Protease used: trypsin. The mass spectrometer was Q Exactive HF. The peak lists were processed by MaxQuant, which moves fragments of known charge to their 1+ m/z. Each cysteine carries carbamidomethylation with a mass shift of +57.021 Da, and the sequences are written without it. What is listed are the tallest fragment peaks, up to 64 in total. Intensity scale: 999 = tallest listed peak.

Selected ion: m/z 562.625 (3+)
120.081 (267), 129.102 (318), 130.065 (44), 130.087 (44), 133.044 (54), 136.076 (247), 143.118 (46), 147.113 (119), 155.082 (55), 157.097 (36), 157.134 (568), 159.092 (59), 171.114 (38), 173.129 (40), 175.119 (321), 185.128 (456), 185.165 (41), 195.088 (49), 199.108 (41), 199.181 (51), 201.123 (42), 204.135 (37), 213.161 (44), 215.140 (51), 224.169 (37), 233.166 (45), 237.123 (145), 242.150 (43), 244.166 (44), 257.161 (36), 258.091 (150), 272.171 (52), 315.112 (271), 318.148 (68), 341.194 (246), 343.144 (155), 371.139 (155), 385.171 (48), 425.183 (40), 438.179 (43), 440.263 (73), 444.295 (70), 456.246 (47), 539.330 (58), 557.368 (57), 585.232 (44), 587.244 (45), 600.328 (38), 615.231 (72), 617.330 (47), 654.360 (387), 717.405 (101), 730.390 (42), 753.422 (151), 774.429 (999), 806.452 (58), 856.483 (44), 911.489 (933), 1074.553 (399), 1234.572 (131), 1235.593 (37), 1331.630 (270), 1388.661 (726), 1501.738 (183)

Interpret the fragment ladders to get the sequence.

Precursor m/z 562.625, charge 3+, neutral mass 1684.853 Da.

y ladder, read from the C-terminal end, beginning with water plus a proton (19.018):
y1 175.119: +156.101 = R
y 444.295: +269.176 = tentatively L/I + R, order unknown
y 557.368: +113.073 = L/I
y 717.405: +160.037 = C(+57.02)
y 774.429: +57.024 = G
y 911.489: +137.060 = H
y 1074.553: +163.064 = Y
y 1234.572: +160.019 = C(+57.02)
y 1331.630: +97.058 = P
y 1388.661: +57.031 = G
y 1501.738: +113.077 = L/I
Final y -> MH+: 184.12 = tentatively A + L/I, order unknown

The steps fix <gap 184.12>LGPCYHGCL<gap 269.176>R, where a mass stands for residues that they leave open. Mass does not tell L from I, so L stands for either.

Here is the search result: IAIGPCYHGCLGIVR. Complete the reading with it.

184.12 Da is IA, whose residues add up to 184.121.
269.176 Da is GIV, whose residues add up to 269.174.
Whole peptide: calculated 1684.854 Da, measured 1684.853.

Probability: 99%
Explained peaks: 133.044 immonium C(cam) | 136.076 immonium Y | 143.118 internal-IG-CO | 155.082 internal-GP | 157.134 a_2 | 171.114 internal-IG | 175.119 y_1 | 185.128 b_2 | 185.165 internal-IV-CO | 195.088 internal-HG | 213.161 internal-IV | 242.150 internal-AIG | 257.161 y_2-NH3 | 258.091 internal-PC | 315.112 internal-GPC | 444.295 y_4 | 456.246 y_8^2 | 557.368 y_5 | 615.231 internal-PCYHG | 717.405 y_6 | 774.429 y_7 | 911.489 y_8 | 1074.553 y_9 | 1234.572 y_10 | 1331.630 y_11 | 1388.661 y_12 | 1501.738 y_13